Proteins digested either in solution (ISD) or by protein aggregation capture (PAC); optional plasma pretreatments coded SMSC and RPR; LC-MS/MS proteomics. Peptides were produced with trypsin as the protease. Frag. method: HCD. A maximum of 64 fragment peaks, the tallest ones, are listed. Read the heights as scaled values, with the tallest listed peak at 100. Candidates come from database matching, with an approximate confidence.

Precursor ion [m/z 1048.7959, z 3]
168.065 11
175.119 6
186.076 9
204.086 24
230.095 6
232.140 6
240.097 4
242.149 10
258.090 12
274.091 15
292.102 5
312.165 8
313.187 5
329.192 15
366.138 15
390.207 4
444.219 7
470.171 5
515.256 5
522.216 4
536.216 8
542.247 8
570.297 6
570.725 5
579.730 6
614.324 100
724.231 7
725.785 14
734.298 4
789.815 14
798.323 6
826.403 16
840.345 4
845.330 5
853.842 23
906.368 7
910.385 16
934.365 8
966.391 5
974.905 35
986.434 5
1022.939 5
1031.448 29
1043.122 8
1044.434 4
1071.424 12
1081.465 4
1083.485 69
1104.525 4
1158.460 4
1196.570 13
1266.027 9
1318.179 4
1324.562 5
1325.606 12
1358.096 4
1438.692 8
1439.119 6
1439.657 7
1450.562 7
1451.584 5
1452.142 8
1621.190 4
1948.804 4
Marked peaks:
* 175.119 = y1
* 232.140 = y2
* 329.192 = y3
* 614.324 = y6
* 826.403 = y8
* 986.434 = y9
* 1083.485 = y10
* 542.247 = y10(2+)
* 1196.570 = y11
* 1325.606 = y12
* 1438.692 = y13
* 724.231 = b5
* 934.365 = b7
* 1071.424 = b8
* 536.216 = b8(2+)
* 1158.460 = b9
* 579.730 = b9(2+)
* 1450.562 = b11
* 725.785 = b11(2+)
* 789.815 = b12(2+)
* 853.842 = b13(2+)
* 910.385 = b14(2+)
* 1948.804 = b15
* 974.905 = b15(2+)
* 1031.448 = b16(2+)
* 1266.027 = b20(2+)
* 312.165 = y3-NH3
* 570.725 = b9-H2O(2+)
* 845.330 = b13-NH3(2+)
* 966.391 = b15-NH3(2+)
* 1022.939 = b16-NH3(2+)
* 906.368 = a7
* 1043.122 = p-NH3(3+)
* 230.095 = internal PC[+57.0215]-CO
* 242.149 = internal QL
* 258.090 = internal PC[+57.0215]
* 470.171 = internal PC[+57.0215]PD
Assignment: C[+57.0215]SC[+57.0215]C[+57.0215]RPLHSYEQQLELPC[+57.0215]PDPSTPGR
Reliability: very strong, 99%
PTMs: carbamidomethylation on C1, carbamidomethylation on C3, carbamidomethylation on C4 and carbamidomethylation on C18 | Chemical formula: C129H202N40O44S4 | Mass error: -0.7 ppm | Share of listed intensity explained: 74% | Bonds covered: 16 of 25 | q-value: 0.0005 | Neutral mass: 3143.366 Da